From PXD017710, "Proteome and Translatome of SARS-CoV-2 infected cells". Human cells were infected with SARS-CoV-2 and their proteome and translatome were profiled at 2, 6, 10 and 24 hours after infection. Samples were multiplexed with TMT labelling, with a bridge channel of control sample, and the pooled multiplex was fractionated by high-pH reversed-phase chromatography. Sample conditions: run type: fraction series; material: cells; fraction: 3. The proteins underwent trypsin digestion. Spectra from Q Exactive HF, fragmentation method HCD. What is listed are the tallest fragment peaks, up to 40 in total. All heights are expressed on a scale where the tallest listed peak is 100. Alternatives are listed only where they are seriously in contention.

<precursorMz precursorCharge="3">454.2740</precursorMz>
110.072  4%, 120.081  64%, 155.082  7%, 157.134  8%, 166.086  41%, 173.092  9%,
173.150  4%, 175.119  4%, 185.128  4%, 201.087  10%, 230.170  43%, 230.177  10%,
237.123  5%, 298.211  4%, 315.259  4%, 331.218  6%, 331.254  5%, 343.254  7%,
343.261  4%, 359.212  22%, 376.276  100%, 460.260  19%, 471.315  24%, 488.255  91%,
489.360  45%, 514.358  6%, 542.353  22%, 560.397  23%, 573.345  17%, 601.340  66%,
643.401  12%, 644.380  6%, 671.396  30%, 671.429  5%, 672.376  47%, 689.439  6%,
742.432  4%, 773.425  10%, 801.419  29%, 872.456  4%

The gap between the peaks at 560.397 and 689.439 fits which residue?
The spacing of 129.042 matches glutamate (E), whose residue mass is 129.043.

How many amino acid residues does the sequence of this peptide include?
The peptide is 8 residues long.

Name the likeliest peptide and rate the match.
- (+229.16)-EELAEALK(+229.16) (secure)

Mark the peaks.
{"376.276": "y1", "489.360": "y2", "560.397": "y3", "689.439": "y4", "359.212": "b1", "488.255": "b2", "601.340": "b3", "672.376": "b4", "801.419": "b5", "872.456": "b6", "671.429": "y4-H2O", "331.218": "a1", "460.260": "a2", "573.345": "a3", "644.380": "a4", "773.425": "a5", "157.134": "int(LA-CO)", "173.092": "int(AE-CO)", "185.128": "int(LA)", "201.087": "int(AE)", "230.170": "intact tag"}

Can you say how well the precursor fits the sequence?
The error is -1.0 ppm, given a calculated m/z of 454.2745.